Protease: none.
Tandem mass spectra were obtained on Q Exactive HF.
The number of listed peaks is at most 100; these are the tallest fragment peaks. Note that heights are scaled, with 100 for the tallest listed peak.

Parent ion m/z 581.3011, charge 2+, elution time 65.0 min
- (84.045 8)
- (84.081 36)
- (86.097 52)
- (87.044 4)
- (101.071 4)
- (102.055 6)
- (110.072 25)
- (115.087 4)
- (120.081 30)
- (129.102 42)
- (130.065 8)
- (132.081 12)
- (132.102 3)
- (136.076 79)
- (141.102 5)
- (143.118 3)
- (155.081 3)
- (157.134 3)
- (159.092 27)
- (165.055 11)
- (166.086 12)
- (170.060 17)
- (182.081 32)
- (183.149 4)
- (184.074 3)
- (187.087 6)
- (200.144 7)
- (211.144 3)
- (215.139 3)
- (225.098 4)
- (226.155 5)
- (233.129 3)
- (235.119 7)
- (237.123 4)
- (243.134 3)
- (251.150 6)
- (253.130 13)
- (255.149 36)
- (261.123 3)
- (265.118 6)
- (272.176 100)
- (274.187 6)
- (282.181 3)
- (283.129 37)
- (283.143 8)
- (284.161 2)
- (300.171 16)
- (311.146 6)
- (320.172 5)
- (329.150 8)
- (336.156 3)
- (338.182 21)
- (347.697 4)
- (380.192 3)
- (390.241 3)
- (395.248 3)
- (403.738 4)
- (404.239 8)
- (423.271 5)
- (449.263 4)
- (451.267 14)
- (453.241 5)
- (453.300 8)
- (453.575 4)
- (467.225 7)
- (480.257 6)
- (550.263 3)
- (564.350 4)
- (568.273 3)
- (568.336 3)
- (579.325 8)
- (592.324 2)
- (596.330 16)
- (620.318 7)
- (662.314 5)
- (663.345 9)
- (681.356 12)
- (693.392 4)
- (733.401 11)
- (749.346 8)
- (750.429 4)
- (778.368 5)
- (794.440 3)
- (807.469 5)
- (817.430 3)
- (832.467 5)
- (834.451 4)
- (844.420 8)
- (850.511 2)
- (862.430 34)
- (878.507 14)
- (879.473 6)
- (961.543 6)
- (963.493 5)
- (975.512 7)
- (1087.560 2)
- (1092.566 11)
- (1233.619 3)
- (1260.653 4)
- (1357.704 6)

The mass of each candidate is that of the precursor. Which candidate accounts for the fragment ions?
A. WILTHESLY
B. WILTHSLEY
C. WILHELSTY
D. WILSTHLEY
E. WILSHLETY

E (WILSHLETY).

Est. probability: 99%
Peak assignments: 272.18 a2; 136.08 imm. Y; 86.10 imm. L/I; 283.13 y2; 862.43 y7; 182.08 y1; 159.09 imm. W; 110.07 imm. H; 338.18 int LSH; 300.17 b2; 451.27 int ILSH; 844.42 y7-H2O; 84.05 imm. E-H2O; 749.35 y6; 975.51 y8; 467.23 int SHLE; 879.47 b7; 251.15 int HL; 265.12 y2-H2O; 102.06 imm. E; 662.31 y5; 320.17 int LSH-H2O; 750.43 b6; 225.10 int SH; 380.19 int HLE; 243.13 int LE; 215.14 int LE-CO; 395.25 b3-H2O